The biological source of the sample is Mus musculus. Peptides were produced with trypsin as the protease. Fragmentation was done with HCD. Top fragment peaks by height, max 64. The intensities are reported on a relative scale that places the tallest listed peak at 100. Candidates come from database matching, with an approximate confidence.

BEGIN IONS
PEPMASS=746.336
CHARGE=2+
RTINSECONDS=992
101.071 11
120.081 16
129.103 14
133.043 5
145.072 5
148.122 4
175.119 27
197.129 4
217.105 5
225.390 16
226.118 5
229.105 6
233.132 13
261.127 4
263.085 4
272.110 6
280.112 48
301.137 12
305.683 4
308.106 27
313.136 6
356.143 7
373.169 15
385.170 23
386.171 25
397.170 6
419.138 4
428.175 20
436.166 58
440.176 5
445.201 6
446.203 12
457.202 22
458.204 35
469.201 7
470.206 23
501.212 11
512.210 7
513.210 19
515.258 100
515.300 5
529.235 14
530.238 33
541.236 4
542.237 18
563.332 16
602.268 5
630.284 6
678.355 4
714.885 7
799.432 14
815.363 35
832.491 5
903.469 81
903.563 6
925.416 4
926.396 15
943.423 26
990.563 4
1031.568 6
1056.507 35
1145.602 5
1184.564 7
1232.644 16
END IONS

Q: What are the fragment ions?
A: 101.07 (immonium Q); 120.08 (immonium F); 133.04 (a1); 175.12 (y1); 226.12 (int(PQ)); 280.11 (a2); 308.11 (b2); 419.14 (b3-NH3); 436.17 (b3); 469.20 (int(QDPQ)); 515.26 (y4); 630.28 (y5); 815.36 (y7); 925.42 (y8-H2O); 926.40 (y8-NH3); 943.42 (y8); 1056.51 (y9); 1184.56 (y10)

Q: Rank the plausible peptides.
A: C(cam)FQIQGQDPQDR, 0.99

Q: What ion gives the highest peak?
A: m/z 515.258 is y4: the last 4 residues (PQDR), charge 1+.

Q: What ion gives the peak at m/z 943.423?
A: Identity of m/z 943.423: y8 - the last 8 residues (QGQDPQDR), charge 1+.